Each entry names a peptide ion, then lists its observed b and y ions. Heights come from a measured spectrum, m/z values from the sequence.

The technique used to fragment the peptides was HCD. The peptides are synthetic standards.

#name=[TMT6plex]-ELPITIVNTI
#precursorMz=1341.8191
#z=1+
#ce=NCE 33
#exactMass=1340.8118
m/z	INTENSITY [%]	assignment
233.150	1	y2
347.193	1	y3
359.213	52	b1
472.297	100	b2
569.350	22	b3
682.434	53	b4
783.481	85	b5
870.529	6	y8
896.565	60	b6
983.614	2	y9
995.634	44	b7
1109.677	19	b8
1210.724	8	b9

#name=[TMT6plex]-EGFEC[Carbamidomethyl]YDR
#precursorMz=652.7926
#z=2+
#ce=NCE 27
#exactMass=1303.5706
m/z	INTENSITY [%]	assignment
175.119	100	y1
359.213	22	b1
416.234	5	b2
453.209	3	y3
563.303	8	b3
613.240	19	y4
692.345	27	b4
742.282	3	y5
852.376	14	b5
889.351	3	y6
946.372	20	y7
1015.439	8	b6
1130.466	54	b7

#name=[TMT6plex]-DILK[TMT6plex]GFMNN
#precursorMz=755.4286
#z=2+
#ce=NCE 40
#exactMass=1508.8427
m/z	INTENSITY [%]	assignment
133.061	6	y1
247.104	8	y2
345.197	100	b1
458.281	51	b2
464.815	30	b4 2+
493.326	29	b5 2+
566.860	55	b6 2+
571.365	45	b3
632.380	19	b7 2+
689.402	29	b8 2+
928.623	4	b4
939.492	11	y6
985.645	5	b5
1052.576	6	y7
1132.713	4	b6
1165.660	6	y8

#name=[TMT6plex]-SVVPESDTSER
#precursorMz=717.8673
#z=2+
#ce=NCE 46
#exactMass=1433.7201
m/z	INTENSITY [%]	assignment
175.119	64	y1
304.162	8	y2
317.202	97	b1
391.194	8	y3
416.271	100	b2
492.241	81	y4
515.339	86	b3
607.268	5	y5
694.300	23	y6
741.434	12	b5
823.343	5	y7
828.466	2	b6
920.396	37	y8
943.493	10	b7
1019.464	10	y9
1118.532	6	y10

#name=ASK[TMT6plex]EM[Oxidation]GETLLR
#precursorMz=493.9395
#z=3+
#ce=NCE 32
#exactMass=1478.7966
m/z	INTENSITY [%]	assignment
159.076	5	b2
175.119	22	y1
288.203	7	y2
323.192	2	b4 2+
396.710	2	b5 2+
401.287	9	y3
418.221	2	y7 2+
502.335	42	y4
516.334	23	b3
631.377	15	y5
645.377	17	b4
653.350	2	b10 2+
661.371	13	y9 2+
688.399	100	y6
704.887	4	y10 2+
835.434	9	y7
964.477	3	y8

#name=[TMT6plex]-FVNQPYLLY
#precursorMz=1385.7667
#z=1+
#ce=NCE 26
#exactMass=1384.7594
m/z	INTENSITY [%]	assignment
377.239	6	b1
476.307	13	b2
590.350	18	b3
668.365	8	y5
718.409	100	b4
796.424	3	y6
815.461	4	b5
910.467	1	y7
978.525	33	b6
1091.609	79	b7
1204.693	92	b8

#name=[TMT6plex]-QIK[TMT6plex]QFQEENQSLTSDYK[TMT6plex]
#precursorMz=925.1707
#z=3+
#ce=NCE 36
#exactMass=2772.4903
m/z	INTENSITY [%]	assignment
358.229	28	b1
376.276	36	y1
414.789	11	b3 2+
471.313	13	b2
478.818	22	b4 2+
539.339	100	y2
552.352	25	b5 2+
616.382	41	b6 2+
654.366	22	y3
680.903	47	b7 2+
741.398	49	y4
745.424	49	b8 2+
802.446	57	b9 2+
828.571	12	b3
842.446	78	y5
866.475	57	b10 2+
909.991	34	b11 2+
955.530	32	y6
956.629	9	b4
966.533	12	b12 2+
1017.057	8	b13 2+
1042.562	47	y7
1103.698	9	b5
1118.087	15	b15 2+
1152.100	5	y15 2+
1170.620	11	y8
1199.618	4	b16 2+
1208.642	6	y16 2+
1231.756	11	b6
1284.663	17	y9
1360.799	9	b7
1413.706	8	y10
1489.842	7	b8
1542.749	5	y11
1603.884	4	b9
1670.807	2	y12
1731.943	2	b10
1817.875	2	y13

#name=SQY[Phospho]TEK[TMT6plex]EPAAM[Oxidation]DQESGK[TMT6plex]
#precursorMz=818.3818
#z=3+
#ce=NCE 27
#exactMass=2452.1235
m/z	INTENSITY [%]	assignment
216.098	10	b2
376.276	5	y1
433.297	19	y2
459.128	14	b3
520.250	6	y7 2+
520.329	49	y3
523.742	8	b6 2+
555.769	12	y8 2+
560.175	6	b4
588.263	26	b7 2+
636.789	8	b8 2+
639.813	100	y10 2+
649.372	35	y4
672.308	15	b9 2+
689.218	4	b5
704.335	5	y11 2+
707.826	25	b10 2+
777.430	18	y5
781.344	19	b11 2+
838.857	14	b12 2+
882.964	11	y12 2+
892.457	28	y6
902.887	14	b13 2+
947.485	7	y13 2+
967.408	16	b14 2+
998.009	12	y14 2+
1010.924	5	b15 2+
1039.493	11	y7
1046.476	12	b6
1110.530	10	y8
1119.524	10	y15 2+
1175.518	49	b7
1181.567	3	y9
1278.620	9	y10
1343.608	7	b9
1414.645	6	b10

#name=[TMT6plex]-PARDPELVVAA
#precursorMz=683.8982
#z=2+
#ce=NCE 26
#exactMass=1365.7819
m/z	INTENSITY [%]	assignment
161.092	4	y2
260.160	4	y3
448.245	6	b6 2+
504.787	10	b7 2+
554.322	52	b8 2+
603.856	100	b9 2+
639.374	80	b10 2+
669.388	13	b4
698.408	7	y7
895.484	2	b6
1008.568	6	b7
1107.636	19	b8
1206.704	8	b9

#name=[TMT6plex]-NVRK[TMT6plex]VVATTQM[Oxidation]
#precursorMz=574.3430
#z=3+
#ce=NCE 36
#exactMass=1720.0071
m/z	INTENSITY [%]	assignment
166.053	100	y1
294.112	8	y2
344.213	3	b1
395.159	3	y3
478.824	4	b4 2+
528.358	10	b5 2+
577.892	21	b6 2+
613.411	41	b7 2+
663.935	52	b8 2+
714.459	75	b9 2+
778.488	51	b10 2+

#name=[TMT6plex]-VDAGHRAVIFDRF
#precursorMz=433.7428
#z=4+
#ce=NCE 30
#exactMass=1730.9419
m/z	INTENSITY [%]	assignment
166.086	4	y1
289.166	16	b6 3+
292.645	5	y4 2+
312.845	20	b7 3+
322.187	21	y2
329.239	10	b1
345.868	14	b8 3+
349.187	2	y5 2+
355.195	2	b5 2+
387.549	4	y9 3+
430.235	4	y11 3+
433.246	24	b6 2+
437.214	50	y3
444.266	60	b2
468.764	48	b7 2+
512.290	5	y8 2+
515.303	9	b3
518.298	100	b8 2+
572.324	8	b4
574.841	21	b9 2+
580.820	18	y9 2+
584.283	93	y4
609.331	13	y10 2+
644.849	3	y11 2+
697.367	17	y5
702.363	3	y12 2+
867.472	2	y7

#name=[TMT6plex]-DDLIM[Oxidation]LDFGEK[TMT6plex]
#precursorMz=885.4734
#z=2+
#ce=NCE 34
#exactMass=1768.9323
m/z	INTENSITY [%]	assignment
345.197	26	b1
376.276	46	y1
460.224	100	b2
505.318	8	y2
562.340	22	y3
573.308	53	b3
686.392	47	b4
709.408	67	y4
824.435	22	y5
833.428	10	b5
937.519	11	y6
946.512	3	b6
1061.539	7	b7
1084.555	3	y7
1197.639	1	y8
1310.723	3	y9

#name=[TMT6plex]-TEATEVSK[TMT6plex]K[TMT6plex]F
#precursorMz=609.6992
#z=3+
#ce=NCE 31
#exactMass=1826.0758
m/z	INTENSITY [%]	assignment
331.218	33	b1
460.260	67	b2
484.321	33	y4 2+
533.855	100	y5 2+
648.900	33	y7 2+
652.877	33	b8 2+
684.419	100	y8 2+
748.940	100	y9 2+
761.388	67	b5

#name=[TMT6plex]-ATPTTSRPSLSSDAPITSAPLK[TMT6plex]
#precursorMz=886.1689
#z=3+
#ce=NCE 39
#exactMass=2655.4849
m/z	INTENSITY [%]	assignment
293.710	6	y3 2+
301.207	35	b1
376.276	81	y1
402.255	34	b2
472.772	12	b7 2+
489.360	41	y2
564.814	1	b9 2+
586.413	100	y3
600.355	6	b4
621.369	1	y10 2+
657.450	18	y4
664.885	2	y11 2+
701.403	5	b5
708.401	3	y12 2+
744.482	15	y5
765.902	76	b13 2+
788.435	4	b6
801.420	18	b14 2+
845.529	18	y6
849.947	9	b15 2+
906.489	5	b16 2+
944.536	3	b7
957.013	5	b17 2+
958.613	3	y7
978.552	2	y17 2+
1000.529	6	b18 2+
1036.047	4	b19 2+
1055.666	10	y8
1126.703	11	y9
1128.126	6	y20 2+
1128.621	6	b9
1141.115	2	b21 2+
1178.650	2	y21 2+
1241.705	2	b10
1530.796	10	b13
1601.833	3	b14